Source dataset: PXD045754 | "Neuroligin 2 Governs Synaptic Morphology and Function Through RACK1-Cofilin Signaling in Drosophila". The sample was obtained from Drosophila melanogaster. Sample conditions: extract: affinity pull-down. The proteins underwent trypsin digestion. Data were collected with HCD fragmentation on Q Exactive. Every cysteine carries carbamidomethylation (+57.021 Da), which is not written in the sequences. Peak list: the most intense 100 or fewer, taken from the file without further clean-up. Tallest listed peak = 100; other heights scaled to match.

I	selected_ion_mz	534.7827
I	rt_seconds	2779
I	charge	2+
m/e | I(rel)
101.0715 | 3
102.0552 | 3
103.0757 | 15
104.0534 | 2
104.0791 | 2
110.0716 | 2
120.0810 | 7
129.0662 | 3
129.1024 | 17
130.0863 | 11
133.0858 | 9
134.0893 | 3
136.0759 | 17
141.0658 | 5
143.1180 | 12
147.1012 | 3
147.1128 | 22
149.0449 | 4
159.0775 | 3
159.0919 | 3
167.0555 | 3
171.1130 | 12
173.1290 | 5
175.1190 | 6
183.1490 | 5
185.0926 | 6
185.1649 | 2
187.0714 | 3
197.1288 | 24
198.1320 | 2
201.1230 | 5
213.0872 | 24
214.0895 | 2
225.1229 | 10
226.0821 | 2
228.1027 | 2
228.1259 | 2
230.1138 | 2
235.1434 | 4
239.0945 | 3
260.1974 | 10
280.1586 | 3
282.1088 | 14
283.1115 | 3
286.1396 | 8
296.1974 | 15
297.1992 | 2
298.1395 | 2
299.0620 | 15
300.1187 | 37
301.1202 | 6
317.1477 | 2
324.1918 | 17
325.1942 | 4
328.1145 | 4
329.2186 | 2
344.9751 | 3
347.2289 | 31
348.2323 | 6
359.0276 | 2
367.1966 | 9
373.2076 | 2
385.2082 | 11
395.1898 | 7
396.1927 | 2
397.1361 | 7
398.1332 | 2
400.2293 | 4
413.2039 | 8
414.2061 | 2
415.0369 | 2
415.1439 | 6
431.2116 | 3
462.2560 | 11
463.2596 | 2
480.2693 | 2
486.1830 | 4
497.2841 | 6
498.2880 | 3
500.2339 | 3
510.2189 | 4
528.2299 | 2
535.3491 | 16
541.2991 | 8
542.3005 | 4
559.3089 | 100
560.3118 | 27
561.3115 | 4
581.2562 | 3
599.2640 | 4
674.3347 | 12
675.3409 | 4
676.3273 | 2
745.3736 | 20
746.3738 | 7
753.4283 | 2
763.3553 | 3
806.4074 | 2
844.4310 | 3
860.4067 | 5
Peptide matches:
1. (-17.03)-QLVADPDSLK 0.99
Modified residues: cyclisation to pyroglutamate on the N-terminus
Molecular formula: C47H77N11O17
Theoretical neutral mass: 1067.5499 Da
Bond coverage: 8 of 9
Neutral mass: 1067.551 Da
Residues whose order the peaks leave open: Q1-L2
Peaks accounted for: 101.0715 (immonium Q); 129.1024 (y1-H2O); 130.0863 (y1-NH3); 143.1180 (int(VA-CO)); 147.1128 (y1); 159.0775 (int(AD-CO)); 171.1130 (int(VA)); 173.1290 (int(SL-CO)); 185.0926 (int(DP-CO)); 187.0714 (int(AD)); 197.1288 (a2); 198.1320 (a2 M+1); 201.1230 (int(SL)); 213.0872 (int(DP)); 214.0895 (int(DP) M+1); 225.1229 (b2); 260.1974 (y2); 280.1586 (y5^2+); 282.1088 (int(PDS-H2O)); 283.1115 (int(PDS-H2O) M+1); 286.1396 (int(VAD)); 296.1974 (a3); 297.1992 (a3 M+1); 300.1187 (int(PDS)); 301.1202 (int(PDS) M+1); 324.1918 (b3); 325.1942 (b3 M+1); 328.1145 (int(DPD)); 329.2186 (y3-H2O); 347.2289 (y3); 348.2323 (y3 M+1); 413.2039 (int(PDSL)); 414.2061 (int(PDSL) M+1); 415.1439 (int(DPDS)); 462.2560 (y4); 463.2596 (y4 M+1); 541.2991 (y5-H2O); 542.3005 (y5-H2O M+1); 559.3089 (y5); 560.3118 (y5 M+1); 561.3115 (y5 M+2); 674.3347 (y6); 675.3409 (y6 M+1); 745.3736 (y7); 746.3738 (y7 M+1)